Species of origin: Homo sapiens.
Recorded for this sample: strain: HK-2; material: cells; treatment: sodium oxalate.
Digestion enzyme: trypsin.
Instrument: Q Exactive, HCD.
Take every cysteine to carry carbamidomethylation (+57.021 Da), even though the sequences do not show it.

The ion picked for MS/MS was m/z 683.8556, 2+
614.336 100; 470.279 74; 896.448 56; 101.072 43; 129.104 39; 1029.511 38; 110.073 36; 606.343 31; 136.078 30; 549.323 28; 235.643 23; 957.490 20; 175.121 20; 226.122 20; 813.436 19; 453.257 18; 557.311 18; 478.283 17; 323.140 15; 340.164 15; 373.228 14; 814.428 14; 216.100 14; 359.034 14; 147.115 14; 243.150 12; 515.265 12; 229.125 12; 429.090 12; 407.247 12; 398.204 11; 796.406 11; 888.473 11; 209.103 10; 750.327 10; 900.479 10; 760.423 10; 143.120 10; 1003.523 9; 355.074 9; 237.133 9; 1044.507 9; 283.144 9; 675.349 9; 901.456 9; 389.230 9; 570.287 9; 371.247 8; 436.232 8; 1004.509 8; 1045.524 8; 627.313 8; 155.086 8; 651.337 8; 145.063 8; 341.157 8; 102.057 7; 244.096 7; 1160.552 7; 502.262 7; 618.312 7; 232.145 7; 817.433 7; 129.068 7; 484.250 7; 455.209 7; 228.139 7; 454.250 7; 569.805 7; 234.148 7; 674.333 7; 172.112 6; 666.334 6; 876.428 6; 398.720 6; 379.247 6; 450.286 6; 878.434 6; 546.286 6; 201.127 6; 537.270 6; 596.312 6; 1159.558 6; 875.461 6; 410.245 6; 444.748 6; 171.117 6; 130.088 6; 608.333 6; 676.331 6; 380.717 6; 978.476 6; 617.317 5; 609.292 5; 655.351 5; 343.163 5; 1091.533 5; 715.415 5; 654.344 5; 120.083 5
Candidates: {"IDNKPSIDSYSK": 0.90}
PTMs: none; Calculated monoisotopic mass: 1365.6776 Da; Intensity explained: 19%; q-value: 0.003; Protein's organism: Homo sapiens; Peptide ends: one end was not made by the enzyme
Annotation: 896.45 y8 | 129.10 y1-H2O | 136.08 immonium Y | 453.26 b4-H2O | 147.12 y1 | 229.13 b2 | 675.35 p-NH3(2+) | 627.31 y11(2+) | 618.31 y11-H2O(2+) | 484.25 y4 | 569.81 y10(2+) | 234.15 y2 | 878.43 y8-H2O | 201.13 a2 | 130.09 y1-NH3 | 655.35 b6 | 343.16 b3